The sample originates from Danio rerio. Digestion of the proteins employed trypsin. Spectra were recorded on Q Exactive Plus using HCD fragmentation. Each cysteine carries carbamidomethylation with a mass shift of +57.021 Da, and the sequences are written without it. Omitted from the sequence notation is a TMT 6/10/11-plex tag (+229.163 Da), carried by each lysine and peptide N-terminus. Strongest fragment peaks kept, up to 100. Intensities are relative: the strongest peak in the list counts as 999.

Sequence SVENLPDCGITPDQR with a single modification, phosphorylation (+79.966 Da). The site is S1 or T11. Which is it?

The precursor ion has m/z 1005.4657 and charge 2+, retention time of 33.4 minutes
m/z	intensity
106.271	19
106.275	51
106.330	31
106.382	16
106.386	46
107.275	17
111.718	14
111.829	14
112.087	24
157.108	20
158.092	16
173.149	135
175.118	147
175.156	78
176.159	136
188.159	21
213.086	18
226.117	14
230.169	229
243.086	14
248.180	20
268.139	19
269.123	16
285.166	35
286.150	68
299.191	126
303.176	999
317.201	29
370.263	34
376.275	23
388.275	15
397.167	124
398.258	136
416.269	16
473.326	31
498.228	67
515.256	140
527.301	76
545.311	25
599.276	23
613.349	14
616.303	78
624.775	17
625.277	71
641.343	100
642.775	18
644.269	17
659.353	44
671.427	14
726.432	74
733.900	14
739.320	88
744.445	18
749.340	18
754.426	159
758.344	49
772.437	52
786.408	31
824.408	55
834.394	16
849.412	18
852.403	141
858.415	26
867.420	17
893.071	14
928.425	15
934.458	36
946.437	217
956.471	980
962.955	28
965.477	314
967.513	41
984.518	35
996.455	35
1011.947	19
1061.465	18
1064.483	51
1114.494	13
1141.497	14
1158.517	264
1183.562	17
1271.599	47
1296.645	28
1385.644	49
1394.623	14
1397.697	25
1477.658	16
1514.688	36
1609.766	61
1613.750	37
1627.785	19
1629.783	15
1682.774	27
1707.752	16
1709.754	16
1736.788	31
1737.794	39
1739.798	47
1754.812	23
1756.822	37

Position of the modification: S1. Written out: S(+79.97)VENLPDCGITPDQR. The evidence from b5 at 852.403, y8 at 946.437 and y10 at 1158.517 fits S1 and not T11.

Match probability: 0.99
Fragment ions: imm(R-NH3) (112.087), y1-H2O (157.108), y1-NH3 (158.092), y1 (175.118), PD internal (213.086), tag ion (230.169), y2-H2O (285.166), y2-NH3 (286.150), y2 (303.176), b1 (397.167), b2-H3PO4 (398.258), y4-NH3 (498.228), y4 (515.256), b3-H3PO4 (527.301), y5-NH3 (599.276), y5 (616.303), b3 (625.277), b4-H3PO4 (641.343), PDCGIT internal (644.269), b4 (739.320), y13-NH3 2+ (749.340), b5-H3PO4 (754.426), y7 (786.408), a5 (824.408), b5-H2O (834.394), b5 (852.403), y8-H2O (928.425), y8 (946.437), p-H3PO4 2+ (956.471), p-H2O 2+ (996.455), y9 (1061.465), b7 (1064.483), y10-NH3 (1141.497), y10 (1158.517), b9-H3PO4 (1183.562), y11 (1271.599), b10-H3PO4 (1296.645), y12 (1385.644), b10 (1394.623), b11-H3PO4 (1397.697), b11-H2O (1477.658), y13 (1514.688), b13-H3PO4 (1609.766), y14 (1613.750), b13 (1707.752)